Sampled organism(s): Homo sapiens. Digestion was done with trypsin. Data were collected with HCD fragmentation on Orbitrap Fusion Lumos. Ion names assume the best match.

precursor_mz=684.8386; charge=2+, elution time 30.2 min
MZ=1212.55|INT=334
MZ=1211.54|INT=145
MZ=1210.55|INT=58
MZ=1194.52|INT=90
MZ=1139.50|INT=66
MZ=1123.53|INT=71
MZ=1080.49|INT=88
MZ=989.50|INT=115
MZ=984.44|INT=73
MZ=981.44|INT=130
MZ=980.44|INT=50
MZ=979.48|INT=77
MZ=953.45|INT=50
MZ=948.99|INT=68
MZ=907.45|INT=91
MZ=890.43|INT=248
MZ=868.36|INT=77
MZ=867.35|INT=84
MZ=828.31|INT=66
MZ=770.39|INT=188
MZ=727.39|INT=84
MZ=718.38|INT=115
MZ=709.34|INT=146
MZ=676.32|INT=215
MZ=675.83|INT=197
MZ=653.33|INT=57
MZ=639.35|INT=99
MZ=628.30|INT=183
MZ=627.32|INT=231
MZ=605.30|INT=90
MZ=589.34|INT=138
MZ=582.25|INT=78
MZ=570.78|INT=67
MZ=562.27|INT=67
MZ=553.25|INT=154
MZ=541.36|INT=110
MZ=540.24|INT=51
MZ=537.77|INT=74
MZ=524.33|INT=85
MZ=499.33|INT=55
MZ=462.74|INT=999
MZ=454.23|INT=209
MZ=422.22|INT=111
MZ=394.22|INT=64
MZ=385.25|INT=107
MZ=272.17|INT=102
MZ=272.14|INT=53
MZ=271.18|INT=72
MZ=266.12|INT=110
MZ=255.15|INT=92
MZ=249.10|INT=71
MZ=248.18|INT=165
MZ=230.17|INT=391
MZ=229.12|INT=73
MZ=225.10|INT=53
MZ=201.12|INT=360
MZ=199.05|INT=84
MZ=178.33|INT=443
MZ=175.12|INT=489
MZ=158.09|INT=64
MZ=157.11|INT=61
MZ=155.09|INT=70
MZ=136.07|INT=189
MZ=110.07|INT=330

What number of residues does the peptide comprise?
11 residues in total.

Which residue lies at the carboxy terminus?
Arginine, R.

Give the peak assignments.
110.07	immonium H
157.11	y1-H2O
158.09	y1-NH3
175.12	y1
201.12	a2
229.12	b2
255.15	y2-NH3
272.14	int. DR
272.17	y2
385.25	y3
394.22	y6^2
454.23	y7-NH3^2
462.74	y7^2
524.33	y4-NH3
541.36	y4
562.27	y9-NH3^2
570.78	y9^2
582.25	b5
627.32	y10^2
639.35	y5-NH3
675.83	prec-H2O^2
676.32	prec-NH3^2
770.39	y6-NH3
828.31	b7
907.45	y7-NH3
1123.53	y9-NH3

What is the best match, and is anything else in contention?
1. DITDHMDRLPR (confidence 0.99)

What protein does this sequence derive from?
Neurogenic locus notch homolog protein 1 (NOTCH1, P46531), residues 2088 to 2098; the same sequence is also encoded elsewhere (other genes: 1).

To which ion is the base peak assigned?
For m/z 462.74, the assignment is y7^2: the last 7 residues (HMDRLPR), charge 2+.

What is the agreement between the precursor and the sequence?
Expected m/z 684.8381; deviation +0.8 ppm.